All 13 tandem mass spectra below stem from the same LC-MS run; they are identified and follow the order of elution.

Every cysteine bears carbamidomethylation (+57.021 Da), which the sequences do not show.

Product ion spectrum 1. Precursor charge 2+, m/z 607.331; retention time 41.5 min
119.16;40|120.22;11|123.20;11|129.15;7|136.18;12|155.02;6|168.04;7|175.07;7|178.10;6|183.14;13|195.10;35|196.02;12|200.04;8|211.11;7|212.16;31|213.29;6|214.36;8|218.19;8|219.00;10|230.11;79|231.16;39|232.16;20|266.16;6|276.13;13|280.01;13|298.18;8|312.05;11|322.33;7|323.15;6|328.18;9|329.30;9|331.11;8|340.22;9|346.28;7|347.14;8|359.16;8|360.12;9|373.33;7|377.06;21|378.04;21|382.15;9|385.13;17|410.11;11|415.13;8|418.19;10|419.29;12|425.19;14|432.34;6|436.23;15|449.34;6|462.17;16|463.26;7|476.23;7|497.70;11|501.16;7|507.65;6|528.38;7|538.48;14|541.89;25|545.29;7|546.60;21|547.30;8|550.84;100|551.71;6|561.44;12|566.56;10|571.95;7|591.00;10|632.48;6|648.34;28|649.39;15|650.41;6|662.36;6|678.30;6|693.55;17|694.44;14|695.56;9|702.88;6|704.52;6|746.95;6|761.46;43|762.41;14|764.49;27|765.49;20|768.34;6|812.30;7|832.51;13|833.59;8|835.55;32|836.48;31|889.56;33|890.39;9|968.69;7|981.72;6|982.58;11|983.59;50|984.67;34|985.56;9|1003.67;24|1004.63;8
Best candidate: LPNGALSVESAR
Match confidence: secure, 99%
Other contenders: -
Explained peaks: y1 = 175.07, y4 = 462.17, y5 = 561.44, y6 = 648.34, y7 = 761.46, y8 = 832.51, y9 = 889.56, y10 = 1003.67, y11^2+ = 550.84, b2 = 211.11, b4 = 382.15, b10 = 968.69, b5-17 = 436.23, a2 = 183.14, y6 isotope = 649.39, y7 isotope = 762.41, y8 isotope = 833.59, y9 isotope = 890.39, y10 isotope = 1004.63

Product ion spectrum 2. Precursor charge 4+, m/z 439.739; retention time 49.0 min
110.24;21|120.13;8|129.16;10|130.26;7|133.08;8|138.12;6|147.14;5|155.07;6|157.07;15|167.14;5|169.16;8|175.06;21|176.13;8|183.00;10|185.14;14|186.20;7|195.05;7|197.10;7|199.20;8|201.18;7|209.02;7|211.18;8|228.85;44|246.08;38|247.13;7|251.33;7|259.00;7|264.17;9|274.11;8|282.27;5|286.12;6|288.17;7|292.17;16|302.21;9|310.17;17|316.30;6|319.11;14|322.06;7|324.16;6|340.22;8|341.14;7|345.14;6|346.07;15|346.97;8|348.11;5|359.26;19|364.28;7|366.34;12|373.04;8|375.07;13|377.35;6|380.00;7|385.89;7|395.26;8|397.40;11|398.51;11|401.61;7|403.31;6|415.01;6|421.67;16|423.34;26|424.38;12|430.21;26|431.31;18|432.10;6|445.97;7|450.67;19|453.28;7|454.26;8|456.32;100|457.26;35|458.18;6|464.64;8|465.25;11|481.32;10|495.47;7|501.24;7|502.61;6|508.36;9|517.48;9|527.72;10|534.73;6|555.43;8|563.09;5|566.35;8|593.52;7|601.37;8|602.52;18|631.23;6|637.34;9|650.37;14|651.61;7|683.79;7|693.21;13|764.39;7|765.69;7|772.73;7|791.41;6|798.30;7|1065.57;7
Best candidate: CLALLHSDPGHVPLAR
Match confidence: secure, 99%
Other contenders: -
Explained peaks: y1 = 175.06, y3 = 359.26, y4 = 456.32, y4^2+ = 228.85, y5 = 555.43, y9^2+ = 481.32, b2 = 274.11, b3 = 345.14, b11^2+ = 601.37, b15^2+ = 791.41, y1-18 = 157.07, a1 = 133.08, a4 = 430.21, y2 or a2 = 246.08, imm. H = 110.24, y4 isotope = 457.26

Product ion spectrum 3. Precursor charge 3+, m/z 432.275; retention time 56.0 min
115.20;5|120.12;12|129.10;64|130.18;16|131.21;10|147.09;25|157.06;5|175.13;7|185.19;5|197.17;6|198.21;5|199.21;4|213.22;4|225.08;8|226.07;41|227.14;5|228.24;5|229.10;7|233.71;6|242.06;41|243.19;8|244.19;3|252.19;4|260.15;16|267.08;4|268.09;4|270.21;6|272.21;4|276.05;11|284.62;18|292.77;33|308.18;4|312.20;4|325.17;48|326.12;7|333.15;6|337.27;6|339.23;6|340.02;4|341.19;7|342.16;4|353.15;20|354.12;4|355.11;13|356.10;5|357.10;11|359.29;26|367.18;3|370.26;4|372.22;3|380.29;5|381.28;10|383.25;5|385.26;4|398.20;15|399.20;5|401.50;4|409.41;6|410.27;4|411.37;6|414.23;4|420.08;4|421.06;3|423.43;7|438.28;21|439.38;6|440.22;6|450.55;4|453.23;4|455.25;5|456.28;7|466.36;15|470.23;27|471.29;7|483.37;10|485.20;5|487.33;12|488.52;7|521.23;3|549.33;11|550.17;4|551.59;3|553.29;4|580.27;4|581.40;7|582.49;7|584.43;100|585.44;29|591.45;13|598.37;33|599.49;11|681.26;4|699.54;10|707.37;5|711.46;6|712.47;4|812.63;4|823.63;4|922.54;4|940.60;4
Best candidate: IKLQIDPQVLK
Match confidence: secure, 99%
Other contenders: -
Explained peaks: y1 = 147.09, y2 = 260.15, y3 = 359.29, y4 = 487.33, y5 = 584.43, y5^2+ = 292.77, y8 = 940.60, y10^2+ = 591.45, b3 = 355.11, b4 = 483.37, b6 = 711.46, y1-18 = 129.10, y4-17 = 470.23, b3-18 = 337.27, b4-17 = 466.36, b4^2+ or b2 = 242.06, y7-17^2+ or y7-18^2+ = 398.20, y4-17 isotope = 471.29, y5 isotope = 585.44, b6 isotope = 712.47

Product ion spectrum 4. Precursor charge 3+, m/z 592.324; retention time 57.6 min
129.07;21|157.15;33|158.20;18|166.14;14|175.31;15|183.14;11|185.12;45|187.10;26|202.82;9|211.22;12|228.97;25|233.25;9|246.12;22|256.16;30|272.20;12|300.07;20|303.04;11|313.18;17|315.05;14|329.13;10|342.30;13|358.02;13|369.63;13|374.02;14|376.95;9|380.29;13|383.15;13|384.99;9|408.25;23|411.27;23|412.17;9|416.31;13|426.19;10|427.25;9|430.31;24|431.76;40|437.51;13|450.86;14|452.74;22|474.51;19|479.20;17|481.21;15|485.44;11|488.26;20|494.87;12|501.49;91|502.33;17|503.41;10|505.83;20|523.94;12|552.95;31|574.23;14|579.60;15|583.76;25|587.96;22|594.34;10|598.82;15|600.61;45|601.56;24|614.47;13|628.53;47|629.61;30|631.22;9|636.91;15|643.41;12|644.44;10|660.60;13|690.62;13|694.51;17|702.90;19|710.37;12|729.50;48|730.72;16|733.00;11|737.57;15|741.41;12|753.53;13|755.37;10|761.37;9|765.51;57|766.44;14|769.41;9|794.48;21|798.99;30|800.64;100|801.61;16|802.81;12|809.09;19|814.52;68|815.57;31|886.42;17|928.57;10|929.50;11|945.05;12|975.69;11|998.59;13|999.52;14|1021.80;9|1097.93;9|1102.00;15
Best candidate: AAGHAAASGAPLAEVAALAR
Match confidence: secure, 99%
Other contenders: -
Explained peaks: y1 = 175.31, y2 = 246.12, y4 = 430.31, y5 = 501.49, y6 = 600.61, y7 = 729.50, y8 = 800.64, y10^2+ = 505.83, b5 = 408.25, b9 = 694.51, b11^2+ = 431.76, b12 = 975.69, b12^2+ = 488.26, b13^2+ = 523.94, y1-18 = 157.15, b10 or b18^2+ = 765.51, y5 isotope = 502.33, y8 isotope = 801.61

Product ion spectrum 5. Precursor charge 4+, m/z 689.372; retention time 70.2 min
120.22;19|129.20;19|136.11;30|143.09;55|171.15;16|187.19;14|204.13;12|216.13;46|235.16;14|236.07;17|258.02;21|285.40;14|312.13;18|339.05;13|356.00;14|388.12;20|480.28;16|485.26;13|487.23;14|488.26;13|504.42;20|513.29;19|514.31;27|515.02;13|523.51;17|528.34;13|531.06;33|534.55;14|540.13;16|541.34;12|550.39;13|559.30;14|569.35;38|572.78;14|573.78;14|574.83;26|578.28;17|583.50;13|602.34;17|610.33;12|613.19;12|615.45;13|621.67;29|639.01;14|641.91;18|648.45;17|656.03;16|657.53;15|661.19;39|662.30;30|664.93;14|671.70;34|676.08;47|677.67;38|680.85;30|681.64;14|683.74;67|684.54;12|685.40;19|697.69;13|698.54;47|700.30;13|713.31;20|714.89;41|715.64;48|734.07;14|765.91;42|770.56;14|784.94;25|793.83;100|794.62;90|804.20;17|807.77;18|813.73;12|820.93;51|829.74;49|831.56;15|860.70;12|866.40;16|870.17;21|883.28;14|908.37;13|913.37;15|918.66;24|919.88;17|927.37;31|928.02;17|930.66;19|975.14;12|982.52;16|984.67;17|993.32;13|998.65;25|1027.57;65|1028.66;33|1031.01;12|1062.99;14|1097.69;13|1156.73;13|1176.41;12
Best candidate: GISQGDVILDVAGTSVSKPSEVQAQIR
Match confidence: secure, 99%
Other contenders: -
Explained peaks: y4 = 487.23, y5 = 615.45, y8 = 930.66, y9 = 1027.57, y12^2+ = 671.70, y13^2+ = 714.89, y14^2+ = 765.91, y15^2+ = 793.83, y16^2+ = 829.74, y19^2+ = 993.32, y22^2+ = 1156.73, b2 = 171.15, b3 = 258.02, b10 = 998.65, b11 = 1097.69, b15-18^2+ = 698.54, a2 = 143.09, y9 isotope = 1028.66

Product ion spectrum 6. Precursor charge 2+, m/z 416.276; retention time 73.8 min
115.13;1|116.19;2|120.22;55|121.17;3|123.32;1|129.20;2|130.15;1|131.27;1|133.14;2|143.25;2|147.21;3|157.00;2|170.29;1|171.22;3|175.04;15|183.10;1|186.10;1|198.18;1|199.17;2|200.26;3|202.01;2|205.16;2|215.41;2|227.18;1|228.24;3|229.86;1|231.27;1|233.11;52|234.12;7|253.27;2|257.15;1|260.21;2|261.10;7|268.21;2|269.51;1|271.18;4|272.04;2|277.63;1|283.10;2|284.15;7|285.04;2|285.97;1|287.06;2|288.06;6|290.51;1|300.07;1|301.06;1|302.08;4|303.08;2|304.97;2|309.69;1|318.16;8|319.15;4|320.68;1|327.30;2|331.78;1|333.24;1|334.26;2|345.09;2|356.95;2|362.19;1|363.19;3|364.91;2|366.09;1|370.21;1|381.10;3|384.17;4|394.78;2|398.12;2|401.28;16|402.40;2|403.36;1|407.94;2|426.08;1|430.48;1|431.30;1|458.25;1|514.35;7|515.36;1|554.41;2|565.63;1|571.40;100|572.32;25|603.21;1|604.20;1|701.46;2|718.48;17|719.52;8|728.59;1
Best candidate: LFGIILR
Match confidence: secure, 99%
Other contenders: -
Explained peaks: y1 = 175.04, y2 = 288.06, y3 = 401.28, y4 = 514.35, y5 = 571.40, y6 = 718.48, b2 = 261.10, b3 = 318.16, y2-17 = 271.18, y3-17 = 384.17, y5-17 = 554.41, a2 = 233.11, imm. F = 120.22, y3 isotope = 402.40, y4 isotope = 515.36, y5 isotope = 572.32, y6 isotope = 719.52

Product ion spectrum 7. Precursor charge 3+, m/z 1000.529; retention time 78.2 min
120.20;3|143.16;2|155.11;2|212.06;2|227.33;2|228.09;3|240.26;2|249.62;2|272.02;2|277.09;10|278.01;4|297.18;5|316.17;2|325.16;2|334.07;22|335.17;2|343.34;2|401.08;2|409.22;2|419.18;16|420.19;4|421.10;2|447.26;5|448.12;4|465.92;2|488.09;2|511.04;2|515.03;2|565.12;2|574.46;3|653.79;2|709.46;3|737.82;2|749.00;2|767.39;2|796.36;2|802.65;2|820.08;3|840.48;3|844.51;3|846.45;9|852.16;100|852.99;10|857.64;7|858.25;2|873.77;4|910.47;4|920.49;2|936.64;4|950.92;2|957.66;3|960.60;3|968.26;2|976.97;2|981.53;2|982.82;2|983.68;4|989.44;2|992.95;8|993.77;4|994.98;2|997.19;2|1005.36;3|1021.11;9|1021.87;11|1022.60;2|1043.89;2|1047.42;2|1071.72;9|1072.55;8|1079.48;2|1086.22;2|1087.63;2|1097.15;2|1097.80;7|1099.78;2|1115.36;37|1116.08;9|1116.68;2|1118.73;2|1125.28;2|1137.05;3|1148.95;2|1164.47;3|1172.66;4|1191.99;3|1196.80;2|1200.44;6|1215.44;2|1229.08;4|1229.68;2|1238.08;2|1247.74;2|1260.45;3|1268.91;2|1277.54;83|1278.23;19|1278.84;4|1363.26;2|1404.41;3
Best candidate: FEGIPGGISTGGNVAAALELAGRPEFQGKR
Match confidence: probable, 90%
Other contenders: -
Explained peaks: y16^2+ = 857.64, y19^2+ = 992.95, y20^2+ = 1021.11, y21^2+ = 1071.72, y22^2+ = 1115.36, y26^2+ = 1277.54, y26^3+ = 852.16, b2 = 277.09, b3 = 334.07, b4 = 447.26, b24^2+ = 1118.73, y7-17 = 844.51, b3-18 = 316.17, b9-18 = 840.48, a4 = 419.18

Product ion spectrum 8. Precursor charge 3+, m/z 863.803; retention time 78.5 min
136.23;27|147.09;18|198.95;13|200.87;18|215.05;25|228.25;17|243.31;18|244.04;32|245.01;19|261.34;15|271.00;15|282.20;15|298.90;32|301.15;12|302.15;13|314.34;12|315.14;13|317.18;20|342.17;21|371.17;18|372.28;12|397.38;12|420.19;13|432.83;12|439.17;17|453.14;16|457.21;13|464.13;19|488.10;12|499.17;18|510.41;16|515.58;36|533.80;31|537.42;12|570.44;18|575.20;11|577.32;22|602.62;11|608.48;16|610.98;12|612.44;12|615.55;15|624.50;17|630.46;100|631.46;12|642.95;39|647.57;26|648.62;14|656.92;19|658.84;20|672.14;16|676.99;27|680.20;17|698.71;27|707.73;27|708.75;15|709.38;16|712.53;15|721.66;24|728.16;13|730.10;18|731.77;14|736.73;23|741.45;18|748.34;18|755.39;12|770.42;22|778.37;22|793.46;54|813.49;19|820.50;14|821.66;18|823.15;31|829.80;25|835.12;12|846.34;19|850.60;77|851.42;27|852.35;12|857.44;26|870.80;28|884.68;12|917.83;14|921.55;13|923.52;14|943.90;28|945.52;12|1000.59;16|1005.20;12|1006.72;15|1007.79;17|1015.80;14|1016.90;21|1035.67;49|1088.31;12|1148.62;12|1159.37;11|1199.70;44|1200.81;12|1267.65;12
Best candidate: KAPVGGIIFGSGDIEINAGYPTTAIK
Match confidence: secure, 99%
Other contenders: -
Explained peaks: y1 = 147.09, y6 = 630.46, y7 = 793.46, y8 = 850.60, y9 = 921.55, y10 = 1035.67, y11 = 1148.62, b4^2+ = 198.95, b6 = 510.41, b13 = 1199.70, b14^2+ = 656.92, b15^2+ = 721.66, b17^2+ = 835.12, b18^2+ = 870.80, y2-17 = 243.31, y3-17 = 314.34, y6-18 = 612.44, imm. Y = 136.23, y6 isotope = 631.46, y8 isotope = 851.42, b13 isotope = 1200.81

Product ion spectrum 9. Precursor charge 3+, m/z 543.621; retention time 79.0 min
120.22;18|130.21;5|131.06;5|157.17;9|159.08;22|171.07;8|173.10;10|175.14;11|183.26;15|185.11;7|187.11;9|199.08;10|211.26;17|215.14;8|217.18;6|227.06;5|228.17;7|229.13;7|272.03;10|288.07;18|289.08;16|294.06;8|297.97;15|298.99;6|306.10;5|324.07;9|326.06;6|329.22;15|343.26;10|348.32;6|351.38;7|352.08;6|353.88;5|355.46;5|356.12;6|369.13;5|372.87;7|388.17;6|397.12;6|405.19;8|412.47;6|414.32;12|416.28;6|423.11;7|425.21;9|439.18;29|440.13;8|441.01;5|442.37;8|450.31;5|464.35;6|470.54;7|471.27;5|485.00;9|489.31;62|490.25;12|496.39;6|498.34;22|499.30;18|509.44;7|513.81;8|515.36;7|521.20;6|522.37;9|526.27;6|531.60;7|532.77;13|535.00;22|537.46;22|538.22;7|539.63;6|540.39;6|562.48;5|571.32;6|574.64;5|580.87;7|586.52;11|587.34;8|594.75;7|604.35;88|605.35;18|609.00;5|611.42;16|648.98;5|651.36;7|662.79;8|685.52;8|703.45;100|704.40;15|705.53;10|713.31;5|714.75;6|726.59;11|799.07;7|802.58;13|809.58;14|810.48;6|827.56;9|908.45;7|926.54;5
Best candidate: TGEPLLDTVVDTVNR
Match confidence: secure, 99%
Other contenders: -
Explained peaks: y1 = 175.14, y4 = 489.31, y5 = 604.35, y6 = 703.45, y7 = 802.58, b2 = 159.08, b3 = 288.07, b5 = 498.34, b6 = 611.42, b8 = 827.56, b8^2+ = 414.32, b9 = 926.54, y1-18 = 157.17, y4 isotope = 490.25, y5 isotope = 605.35, y6 isotope = 704.40

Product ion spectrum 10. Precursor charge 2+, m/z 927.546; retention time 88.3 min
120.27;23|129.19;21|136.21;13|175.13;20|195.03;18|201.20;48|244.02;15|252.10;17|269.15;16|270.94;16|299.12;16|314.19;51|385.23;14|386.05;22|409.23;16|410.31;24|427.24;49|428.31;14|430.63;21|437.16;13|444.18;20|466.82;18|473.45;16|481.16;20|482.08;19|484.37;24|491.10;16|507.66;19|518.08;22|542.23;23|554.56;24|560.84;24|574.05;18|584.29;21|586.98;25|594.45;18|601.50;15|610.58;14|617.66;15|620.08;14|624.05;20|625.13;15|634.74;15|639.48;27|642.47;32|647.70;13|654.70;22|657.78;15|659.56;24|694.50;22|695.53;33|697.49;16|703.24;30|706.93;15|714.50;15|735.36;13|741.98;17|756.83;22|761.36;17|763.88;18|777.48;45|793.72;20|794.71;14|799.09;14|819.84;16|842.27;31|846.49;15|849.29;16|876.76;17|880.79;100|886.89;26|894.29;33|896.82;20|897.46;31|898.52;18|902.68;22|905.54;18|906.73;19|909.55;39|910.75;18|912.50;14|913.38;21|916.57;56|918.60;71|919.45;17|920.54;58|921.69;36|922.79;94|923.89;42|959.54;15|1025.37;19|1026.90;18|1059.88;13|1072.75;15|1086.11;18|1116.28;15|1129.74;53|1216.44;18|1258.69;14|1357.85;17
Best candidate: SILIIGGAGGVGSIATQLAR
Match confidence: secure, 99%
Other contenders: -
Explained peaks: y1 = 175.13, y6 = 659.56, y9 = 916.57, y11 = 1072.75, y12 = 1129.74, y16^2+ = 714.50, b2 = 201.20, b3 = 314.19, b4 = 427.24, b4-18 = 409.23, b11-18 = 920.54, a8 = 697.49, precursor-18^2+ = 918.60, b4 isotope = 428.31, b11-18 isotope = 921.69

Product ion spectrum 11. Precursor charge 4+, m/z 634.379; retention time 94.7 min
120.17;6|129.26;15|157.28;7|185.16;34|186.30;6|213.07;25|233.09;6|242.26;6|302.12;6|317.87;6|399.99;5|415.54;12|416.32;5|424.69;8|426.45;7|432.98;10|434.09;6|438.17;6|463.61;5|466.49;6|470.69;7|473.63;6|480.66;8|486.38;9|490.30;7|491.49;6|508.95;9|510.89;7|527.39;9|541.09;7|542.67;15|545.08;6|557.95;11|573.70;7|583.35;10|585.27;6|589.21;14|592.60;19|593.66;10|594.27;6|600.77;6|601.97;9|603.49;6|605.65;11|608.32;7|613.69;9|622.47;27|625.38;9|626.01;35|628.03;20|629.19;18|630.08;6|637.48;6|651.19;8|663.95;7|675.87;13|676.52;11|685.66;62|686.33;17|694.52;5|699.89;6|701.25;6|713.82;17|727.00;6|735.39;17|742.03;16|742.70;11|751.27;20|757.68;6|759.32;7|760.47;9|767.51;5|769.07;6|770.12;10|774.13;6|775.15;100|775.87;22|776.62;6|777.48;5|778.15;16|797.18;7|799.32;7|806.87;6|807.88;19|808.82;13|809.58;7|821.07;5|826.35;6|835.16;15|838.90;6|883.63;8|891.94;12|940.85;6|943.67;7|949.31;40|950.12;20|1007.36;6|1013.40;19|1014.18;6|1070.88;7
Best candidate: IVALLKDLDALDAVRIETVTIPR
Match confidence: secure, 99%
Other contenders: -
Explained peaks: y4 = 486.38, y5 = 585.27, y6 = 686.33, y10^2+ = 592.60, y11^2+ = 628.03, y12^2+ = 685.66, y13^2+ = 742.03, y15^2+ = 835.16, y16^2+ = 891.94, y17^2+ = 949.31, y18^2+ = 1013.40, y20^3+ = 751.27, y21^3+ = 775.15, b2 = 213.07, b11^2+ = 583.35, b7-18 = 735.39, a2 = 185.16, b13^2+ or y12-18^2+ = 676.52

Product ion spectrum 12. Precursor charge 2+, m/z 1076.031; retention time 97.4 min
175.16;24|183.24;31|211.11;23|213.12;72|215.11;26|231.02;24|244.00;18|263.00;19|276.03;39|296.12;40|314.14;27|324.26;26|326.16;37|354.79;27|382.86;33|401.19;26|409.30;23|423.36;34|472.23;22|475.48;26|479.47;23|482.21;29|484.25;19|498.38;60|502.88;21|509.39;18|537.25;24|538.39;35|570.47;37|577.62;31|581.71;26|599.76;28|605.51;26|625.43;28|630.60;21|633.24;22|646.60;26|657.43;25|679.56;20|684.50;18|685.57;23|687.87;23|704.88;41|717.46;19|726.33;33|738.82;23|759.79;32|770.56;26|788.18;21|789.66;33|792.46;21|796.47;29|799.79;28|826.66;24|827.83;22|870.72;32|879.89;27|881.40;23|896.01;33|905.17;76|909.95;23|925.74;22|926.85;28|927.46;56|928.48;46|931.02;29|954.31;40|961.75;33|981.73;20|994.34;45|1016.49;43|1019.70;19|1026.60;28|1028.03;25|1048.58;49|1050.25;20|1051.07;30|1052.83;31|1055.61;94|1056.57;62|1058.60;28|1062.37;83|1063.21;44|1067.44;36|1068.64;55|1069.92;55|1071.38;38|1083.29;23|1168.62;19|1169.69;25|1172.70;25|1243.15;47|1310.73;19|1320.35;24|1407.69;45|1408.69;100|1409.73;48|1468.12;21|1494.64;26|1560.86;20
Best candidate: ETLPDTSPAAIQGWFFNTR
Match confidence: secure, 99%
Other contenders: -
Explained peaks: y1 = 175.16, y2 = 276.03, y4 = 537.25, y5 = 684.50, y7 = 927.46, y8 = 1055.61, y9 = 1168.62, y11 = 1310.73, y12 = 1407.69, y13 = 1494.64, b2 = 231.02, b6 = 657.43, b2-18 = 213.12, b3-18 = 326.16, b7-18 = 726.33, precursor-18^2+ = 1067.44, y8 isotope = 1056.57

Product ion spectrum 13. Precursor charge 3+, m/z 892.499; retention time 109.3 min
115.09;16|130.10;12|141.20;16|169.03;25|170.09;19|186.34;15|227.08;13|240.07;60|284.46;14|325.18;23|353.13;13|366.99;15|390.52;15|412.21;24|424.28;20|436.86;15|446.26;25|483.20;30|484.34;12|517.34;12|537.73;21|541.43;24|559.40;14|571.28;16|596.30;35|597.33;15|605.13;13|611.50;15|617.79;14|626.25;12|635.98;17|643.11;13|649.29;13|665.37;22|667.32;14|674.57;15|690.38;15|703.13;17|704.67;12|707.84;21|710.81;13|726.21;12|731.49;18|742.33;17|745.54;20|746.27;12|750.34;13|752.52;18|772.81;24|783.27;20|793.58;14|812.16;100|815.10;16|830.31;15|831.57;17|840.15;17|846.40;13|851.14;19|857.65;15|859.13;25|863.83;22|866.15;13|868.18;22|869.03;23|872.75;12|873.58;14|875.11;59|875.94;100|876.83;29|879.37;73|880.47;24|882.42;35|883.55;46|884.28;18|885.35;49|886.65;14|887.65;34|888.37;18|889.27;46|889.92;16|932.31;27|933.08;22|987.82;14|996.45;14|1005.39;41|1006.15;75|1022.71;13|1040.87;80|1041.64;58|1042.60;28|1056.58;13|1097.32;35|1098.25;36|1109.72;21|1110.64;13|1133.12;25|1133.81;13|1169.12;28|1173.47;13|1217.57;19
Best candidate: GGEPAALAFIANLELVSHLVNIGEIK
Match confidence: secure, 99%
Other contenders: -
Explained peaks: y4 = 446.26, y5 = 559.40, y8 = 885.35, y9 = 1022.71, y10 = 1109.72, y16^2+ = 875.11, y18^2+ = 1005.39, y19^2+ = 1040.87, y20^2+ = 1097.32, b2 = 115.09, b5 = 412.21, b6 = 483.20, b7 = 596.30, b8 = 667.32, b8-18 = 649.29, precursor-18^3+ = 886.65, b6 isotope = 484.34, b7 isotope = 597.33, y10 isotope = 1110.64

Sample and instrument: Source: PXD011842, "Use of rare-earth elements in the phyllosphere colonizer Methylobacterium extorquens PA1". The sample was obtained from Methylorubrum extorquens PA1. Experimental condition: strain: PA1; material: bacterial cells; setting: in planta (Arabidopsis thaliana phyllosphere). For digestion, trypsin was used. Fragmentation was carried out by HCD, with Orbitrap Fusion as the instrument. Fragment m/z values are accurate only to about 0.5.